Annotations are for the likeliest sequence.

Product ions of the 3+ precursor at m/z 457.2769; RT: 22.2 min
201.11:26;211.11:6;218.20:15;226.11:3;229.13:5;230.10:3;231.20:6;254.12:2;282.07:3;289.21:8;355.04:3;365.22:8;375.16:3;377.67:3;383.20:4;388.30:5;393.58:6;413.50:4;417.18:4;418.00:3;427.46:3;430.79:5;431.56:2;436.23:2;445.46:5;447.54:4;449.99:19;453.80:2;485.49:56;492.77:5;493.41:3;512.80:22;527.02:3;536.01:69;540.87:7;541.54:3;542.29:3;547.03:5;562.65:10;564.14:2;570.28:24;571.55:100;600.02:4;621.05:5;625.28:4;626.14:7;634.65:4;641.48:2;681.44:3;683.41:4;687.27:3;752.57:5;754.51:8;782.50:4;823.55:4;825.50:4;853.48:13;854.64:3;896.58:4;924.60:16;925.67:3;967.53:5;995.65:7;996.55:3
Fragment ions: 571.55 is y12++ | 536.01 is y11++ | 485.49 is y10++ | 449.99 is y9++ | 218.20 is y2+ | 562.65 is y12-H2O++ | 289.21 is y3+ | 211.11 is b2-H2O+ | 388.30 is y4+ | 621.05 is y13++ | 229.13 is b2+ | 383.20 is b4-H2O+
Best candidate: EVATAIRGAIVAAK
Conf.: very strong, 99%
Theoretical neutral mass: 1368.8089 Da | Precursor error: -0.0 ppm | Matched intensity: 51% | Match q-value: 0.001 | Protein match: Small ribosomal subunit protein uS5 (rps-2, P51403)

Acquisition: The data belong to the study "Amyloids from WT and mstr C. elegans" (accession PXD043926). organism=Caenorhabditis elegans. The sample: strain: N2; genotype: wild type; material: whole worms; time: young adult; extract: amyloid enrichment (water-recovered, NaCl-precipitated insoluble fraction). Cleavage enzyme: trypsin. Instrument and fragmentation method: Orbitrap Fusion Lumos, HCD. MS2 resolution: low (0.5 m/z tolerance).